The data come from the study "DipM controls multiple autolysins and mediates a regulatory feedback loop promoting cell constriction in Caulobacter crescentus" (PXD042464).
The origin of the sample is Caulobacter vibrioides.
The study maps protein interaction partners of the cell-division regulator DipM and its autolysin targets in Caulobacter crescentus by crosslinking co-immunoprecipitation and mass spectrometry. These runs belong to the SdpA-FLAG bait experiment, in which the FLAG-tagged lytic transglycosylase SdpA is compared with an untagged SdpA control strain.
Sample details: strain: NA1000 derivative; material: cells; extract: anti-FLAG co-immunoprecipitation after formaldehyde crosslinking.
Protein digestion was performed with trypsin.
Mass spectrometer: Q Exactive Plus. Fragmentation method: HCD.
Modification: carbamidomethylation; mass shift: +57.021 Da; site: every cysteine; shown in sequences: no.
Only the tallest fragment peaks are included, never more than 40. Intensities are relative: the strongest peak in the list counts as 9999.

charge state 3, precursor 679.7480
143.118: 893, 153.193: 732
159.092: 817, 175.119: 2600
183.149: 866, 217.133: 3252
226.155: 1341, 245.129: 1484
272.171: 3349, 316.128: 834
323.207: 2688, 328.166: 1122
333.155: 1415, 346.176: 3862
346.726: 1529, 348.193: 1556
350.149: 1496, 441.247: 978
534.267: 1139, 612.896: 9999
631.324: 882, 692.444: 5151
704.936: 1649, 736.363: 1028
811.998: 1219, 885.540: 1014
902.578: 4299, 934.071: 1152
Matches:
1. VAPFTLPSPPKPLPPPLIR - 90%
Modified residues: none
Error: +1.7 ppm
Explained intensity: 74%
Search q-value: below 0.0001
Protein: ABC transporter ATP-binding protein (CCNA_01769, A0A0H3C913)
Observed mass: 2036.222 Da
Residues whose order the peaks leave open: V1-A2, T5-L6, P7-S8, P9-K11, P12-L13, P14-I18
Peak assignments: a2 143.118; y1 175.119; int. PF-CO 217.133; int. PK 226.155; int. PF 245.129; int. PPK 323.207; int. PFT-H2O 328.166; int. PFT 346.176; y6^2+ 346.726; y11^2+ 612.896; y6 692.444; y13^2+ 704.936; y15^2+ 811.998; y16^2+ 885.540; y8 902.578; y17^2+ 934.071